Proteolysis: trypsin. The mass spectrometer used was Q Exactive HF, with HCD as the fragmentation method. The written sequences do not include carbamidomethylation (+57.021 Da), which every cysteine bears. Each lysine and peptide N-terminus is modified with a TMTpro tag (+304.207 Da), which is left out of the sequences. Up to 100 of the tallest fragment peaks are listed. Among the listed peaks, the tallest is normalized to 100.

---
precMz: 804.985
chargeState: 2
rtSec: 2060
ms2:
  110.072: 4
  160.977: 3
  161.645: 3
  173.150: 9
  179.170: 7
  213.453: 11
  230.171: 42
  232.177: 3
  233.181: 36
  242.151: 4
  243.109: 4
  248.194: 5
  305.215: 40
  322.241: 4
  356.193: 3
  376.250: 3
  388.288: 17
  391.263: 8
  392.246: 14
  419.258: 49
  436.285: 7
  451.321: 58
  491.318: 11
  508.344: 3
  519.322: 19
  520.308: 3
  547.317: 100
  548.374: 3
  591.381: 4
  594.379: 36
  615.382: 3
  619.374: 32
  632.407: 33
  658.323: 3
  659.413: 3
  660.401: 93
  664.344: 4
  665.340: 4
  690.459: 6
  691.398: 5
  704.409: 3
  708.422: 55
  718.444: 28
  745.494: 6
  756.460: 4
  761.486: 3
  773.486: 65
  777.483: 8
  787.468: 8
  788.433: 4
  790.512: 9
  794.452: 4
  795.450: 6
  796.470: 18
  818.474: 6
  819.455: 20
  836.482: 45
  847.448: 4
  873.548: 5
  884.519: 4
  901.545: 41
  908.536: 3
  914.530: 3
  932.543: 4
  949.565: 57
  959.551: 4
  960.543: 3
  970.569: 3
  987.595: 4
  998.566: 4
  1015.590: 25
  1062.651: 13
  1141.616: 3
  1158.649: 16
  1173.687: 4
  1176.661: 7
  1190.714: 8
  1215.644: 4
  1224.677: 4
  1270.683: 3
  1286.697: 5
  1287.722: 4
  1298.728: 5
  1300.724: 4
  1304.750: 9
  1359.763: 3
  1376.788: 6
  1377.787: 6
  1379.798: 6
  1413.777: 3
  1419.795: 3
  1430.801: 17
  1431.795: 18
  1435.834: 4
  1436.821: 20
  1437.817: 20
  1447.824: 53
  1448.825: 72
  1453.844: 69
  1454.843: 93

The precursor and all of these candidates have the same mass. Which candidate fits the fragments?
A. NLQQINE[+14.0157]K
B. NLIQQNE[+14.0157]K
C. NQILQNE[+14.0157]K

Candidate C.

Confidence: fairly confident, 90%
Peak labels: {"y1": 451.32, "y2": 594.38, "y3": 708.42, "y4": 836.48, "y5": 949.57, "y6": 1062.65, "y7": 1190.71, "b1": 419.26, "b2": 547.32, "b3": 660.40, "b4": 773.49, "b5": 901.55, "b6": 1015.59, "b7": 1158.65, "y3-NH3": 691.40, "y4-H2O": 818.47, "y4-NH3": 819.46, "y5-NH3": 932.54, "y7-NH3": 1173.69, "b4-NH3": 756.46, "b5-NH3": 884.52, "b6-NH3": 998.57, "b7-NH3": 1141.62, "a1": 391.26, "a2": 519.32, "a3": 632.41, "a4": 745.49, "a5": 873.55, "a6": 987.60, "p-NH3++": 796.47, "int QI": 242.15, "int QN": 243.11, "int LQN": 356.19, "intact tag": 305.22}